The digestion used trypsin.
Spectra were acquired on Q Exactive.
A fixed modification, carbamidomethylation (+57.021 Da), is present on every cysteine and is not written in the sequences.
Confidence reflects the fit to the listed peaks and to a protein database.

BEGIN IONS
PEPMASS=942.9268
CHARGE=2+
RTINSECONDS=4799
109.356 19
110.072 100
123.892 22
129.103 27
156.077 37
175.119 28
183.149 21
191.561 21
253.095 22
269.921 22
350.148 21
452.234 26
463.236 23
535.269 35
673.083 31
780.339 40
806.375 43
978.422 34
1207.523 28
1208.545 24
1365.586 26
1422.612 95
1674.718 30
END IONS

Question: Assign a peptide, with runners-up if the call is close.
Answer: LPDHGGTTQGDAAESWSR
Estimated confidence: 0.99

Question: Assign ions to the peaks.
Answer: {"immonium H": 110.072, "y(1)": 175.119, "a(2)": 183.149, "b(4)": 463.236, "y(4)": 535.269, "y(15)(2+)": 780.339, "y(7)": 806.375, "y(9)": 978.422, "y(11)": 1207.523, "y(13)": 1365.586, "y(14)": 1422.612, "y(16)": 1674.718}

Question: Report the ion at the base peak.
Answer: The peak at m/z 110.072 is assigned to immonium H, which represents the immonium ion of histidine.

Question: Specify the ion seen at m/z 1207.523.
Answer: mz=1207.523; ion=y(11); description=the last 11 residues (TQGDAAESWSR), charge 1+

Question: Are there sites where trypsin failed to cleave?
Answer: Missed sites: 0.

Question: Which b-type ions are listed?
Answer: b4.